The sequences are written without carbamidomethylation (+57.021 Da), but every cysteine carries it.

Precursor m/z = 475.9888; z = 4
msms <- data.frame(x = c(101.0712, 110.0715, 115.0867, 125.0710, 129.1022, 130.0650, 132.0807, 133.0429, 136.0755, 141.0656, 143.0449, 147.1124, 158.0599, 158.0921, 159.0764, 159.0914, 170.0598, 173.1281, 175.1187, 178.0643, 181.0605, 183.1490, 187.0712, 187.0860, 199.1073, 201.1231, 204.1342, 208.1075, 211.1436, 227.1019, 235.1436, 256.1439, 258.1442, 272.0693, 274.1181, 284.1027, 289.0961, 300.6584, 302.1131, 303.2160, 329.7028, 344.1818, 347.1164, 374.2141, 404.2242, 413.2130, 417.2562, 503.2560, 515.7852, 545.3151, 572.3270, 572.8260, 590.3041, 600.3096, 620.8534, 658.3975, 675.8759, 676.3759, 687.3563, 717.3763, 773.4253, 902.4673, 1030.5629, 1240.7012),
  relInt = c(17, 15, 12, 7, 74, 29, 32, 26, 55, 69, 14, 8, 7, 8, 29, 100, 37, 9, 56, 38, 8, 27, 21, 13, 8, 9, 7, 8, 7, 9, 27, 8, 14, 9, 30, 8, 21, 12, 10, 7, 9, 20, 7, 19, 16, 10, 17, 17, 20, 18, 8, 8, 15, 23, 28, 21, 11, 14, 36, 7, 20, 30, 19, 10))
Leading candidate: ADWCQPLKEDLQNKR
Confidence: 99%
Modifications: only the fixed ones
Calculated monoisotopic mass: 1899.9261 Da
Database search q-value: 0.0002
Precursor neutral mass: 1899.926 Da
Labelled peaks:
ion	m/z
y(1)	175.1187
y(2)	303.2160
y(3)	417.2562
y(4)	545.3151
y(5)	658.3975
y(5)^2+	329.7028
y(6)	773.4253
y(7)	902.4673
y(8)	1030.5629
y(8)^2+	515.7852
y(9)^2+	572.3270
y(10)	1240.7012
y(10)^2+	620.8534
b(2)	187.0712
y(1)-17	158.0921
y(11)-18^2+	675.8759
y(11)-17^2+	676.3759
a(2)	159.0764
imm Q	101.0712
imm C(cam)	133.0429
imm W	159.0914
y(9)^2+ 13C	572.8260

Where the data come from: Sample from Rattus norvegicus. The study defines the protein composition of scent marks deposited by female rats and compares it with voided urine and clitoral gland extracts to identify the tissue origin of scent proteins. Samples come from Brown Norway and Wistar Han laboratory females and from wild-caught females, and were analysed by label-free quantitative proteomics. Conditions of this sample: method: nanoLC-MS/MS, data-dependent acquisition, label-free. For digestion, trypsin was used.